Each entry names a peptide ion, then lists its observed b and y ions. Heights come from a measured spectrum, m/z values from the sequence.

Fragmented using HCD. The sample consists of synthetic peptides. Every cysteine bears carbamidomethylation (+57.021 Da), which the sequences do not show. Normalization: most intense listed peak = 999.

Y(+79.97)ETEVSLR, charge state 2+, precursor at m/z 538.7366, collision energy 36
(175.119;310) = y1;(288.203;100) = y2;(373.080;220) = b2;(375.235;679) = y3;
(474.127;90) = b3;(474.303;629) = y4;(603.346;420) = y5;(704.394;999) = y6;
(833.436;110) = y7

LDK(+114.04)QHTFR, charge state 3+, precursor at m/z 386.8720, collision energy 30
(175.119;320) = y1;(229.118;120) = b2;(280.651;130) = y4^2;(322.187;360) = y2;
(423.235;839) = y3;(465.749;290) = y6^2;(523.262;699) = y7^2;(560.294;999) = y4;
(688.353;789) = y5

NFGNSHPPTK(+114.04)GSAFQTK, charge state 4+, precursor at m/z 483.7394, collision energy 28
(147.113;280) = y1;(248.160;270) = y2;(262.119;230) = b2;(262.147;50) = y4^2;
(297.666;30) = y5^2;(341.182;80) = y6^2;(376.219;160) = y3;(425.895;130) = y11^3;
(471.581;70) = y12^3;(490.762;150) = y8^2;(500.592;180) = y13^3;(523.287;599) = y4;
(538.606;460) = y14^3;(541.285;120) = y9^2;(557.613;519) = y15^3;(589.812;250) = y10^2;
(594.325;539) = y5;(606.636;350) = y16^3;(638.338;979) = y11^2;(681.357;370) = y6;
(706.868;70) = y12^2;(738.378;999) = y7;(750.384;200) = y13^2;(807.405;130) = y14^2;
(835.916;180) = y15^2

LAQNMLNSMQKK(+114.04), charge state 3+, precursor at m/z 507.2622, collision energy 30
(185.128;549) = b2;(261.156;340) = y1;(313.187;190) = b3;(324.679;30) = y4^2;
(368.195;80) = y5^2;(389.251;509) = y2;(425.216;50) = y6^2;(427.230;490) = b4;
(481.758;90) = y7^2;(517.309;539) = y3;(547.278;140) = y8^2;(558.270;669) = b5;
(604.300;100) = y9^2;(630.315;50) = b11^2;(648.350;609) = y4;(668.329;70) = y10^2;
(735.382;959) = y5;(785.397;110) = b7;(849.425;999) = y6;(872.429;80) = b8;
(962.509;310) = y7;(1093.549;170) = y8;(1207.592;60) = y9

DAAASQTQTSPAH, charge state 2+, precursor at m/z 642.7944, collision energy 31
(156.077;180) = y1;(187.071;589) = b2;(258.108;999) = b3;(324.167;579) = y3;
(329.146;220) = b4;(411.199;210) = y4;(416.178;110) = b5;(512.246;190) = y5;
(640.305;90) = y6;(741.353;450) = y7;(869.411;170) = y8;(956.443;599) = y9;
(1027.480;270) = y10

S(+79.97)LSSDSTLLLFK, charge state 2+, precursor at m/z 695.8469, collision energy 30
(147.113;490) = y1;(281.090;360) = b2;(294.181;999) = y2;(368.122;170) = b3;
(407.265;619) = y3;(520.349;340) = y4;(633.433;140) = y5;(734.481;220) = y6;
(821.513;579) = y7;(936.540;709) = y8;(1023.572;889) = y9;(1110.604;999) = y10

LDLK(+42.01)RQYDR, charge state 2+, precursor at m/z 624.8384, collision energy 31
(175.119;320) = y1;(229.118;40) = b2;(290.146;20) = y2;(342.202;10) = b3;
(453.209;30) = y3;(454.241;20) = y6^2;(510.783;999) = y7^2;(537.783;10) = b8^2;
(568.296;30) = y8^2;(581.268;60) = y4;(668.409;20) = b5;(796.468;20) = b6;
(959.531;10) = b7;(1074.558;240) = b8

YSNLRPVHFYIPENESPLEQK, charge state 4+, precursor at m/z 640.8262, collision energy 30
(147.113;50) = y1;(251.103;10) = b2;(275.171;130) = y2;(307.679;350) = y5^2;
(351.195;60) = y6^2;(404.214;100) = y3;(464.247;20) = b11^3;(484.259;220) = b8^2;
(517.298;140) = y4;(557.793;480) = b9^2;(585.786;20) = y10^2;(614.351;999) = y5;
(620.641;30) = b15^3;(634.331;50) = b5;(639.325;869) = b10^2;(695.867;919) = b11^2;
(701.383;370) = y6;(744.393;40) = b12^2;(808.915;250) = b13^2;(830.452;130) = b7;
(865.936;210) = b14^2;(930.457;100) = b15^2;(944.468;60) = y8;(967.511;70) = b8;
(973.973;20) = b16^2;(1114.579;40) = b9;(1277.643;50) = b10;(1390.727;220) = b11

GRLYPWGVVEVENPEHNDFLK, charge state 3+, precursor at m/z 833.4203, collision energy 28
(147.113;466) = y1;(260.197;133) = y2;(387.208;133) = b6^2;(407.265;266) = y3;
(415.719;266) = b7^2;(465.253;533) = b8^2;(490.277;333) = b4;(500.248;533) = y8^2;
(514.787;333) = b9^2;(557.270;400) = y9^2;(579.309;599) = b10^2;(621.791;133) = y10^2;
(628.843;133) = b11^2;(636.335;266) = y5;(671.325;133) = y11^2;(693.364;133) = b12^2;
(773.394;599) = y6;(785.381;67) = y13^2;(830.431;799) = b7;(929.499;999) = b8;
(999.489;999) = y8;(1004.992;133) = y17^2;(1028.568;466) = b9;(1046.498;400) = b18^2;
(1113.532;466) = y9;(1120.032;200) = b19^2;(1157.610;799) = b10;(1176.574;333) = b20^2;
(1242.575;466) = y10;(1256.679;200) = b11;(1341.643;266) = y11;(1385.721;333) = b12;
(1470.686;200) = y12;(1499.764;266) = b13;(1569.754;133) = y13

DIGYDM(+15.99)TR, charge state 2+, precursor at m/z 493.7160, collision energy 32
(175.119;50) = y1;(229.118;180) = b2;(276.167;30) = y2;(286.140;70) = b3;
(423.202;80) = y3;(538.229;210) = y4;(701.292;100) = y5;(758.314;999) = y6

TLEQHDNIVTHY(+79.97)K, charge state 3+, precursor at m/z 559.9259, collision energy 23
(147.113;40) = y1;(215.139;280) = b2;(314.628;50) = y4^2;(476.230;70) = b8^2;
(603.769;80) = y9^2;(628.249;370) = y4;(667.798;70) = y10^2;(724.326;60) = b6;
(727.317;180) = y5;(732.319;999) = y11^2;(788.861;140) = y12^2;(951.453;150) = b8

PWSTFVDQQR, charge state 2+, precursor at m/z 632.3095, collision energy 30
(175.119;50) = y1;(284.139;430) = b2;(303.178;10) = y2;(371.171;90) = b3;
(431.236;140) = y3;(472.219;30) = b4;(546.263;130) = y4;(619.287;30) = b5;
(645.331;180) = y5;(718.356;20) = b6;(792.400;210) = y6;(833.383;20) = b7;
(893.448;220) = y7;(980.480;999) = y8;(1166.559;230) = y9

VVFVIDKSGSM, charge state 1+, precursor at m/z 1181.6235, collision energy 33
(199.144;380) = b2;(346.213;999) = b3;(445.281;330) = b4;(509.239;190) = y5;
(558.365;40) = b5;(624.266;130) = y6;(673.392;40) = b6;(737.350;100) = y7;
(888.519;80) = b8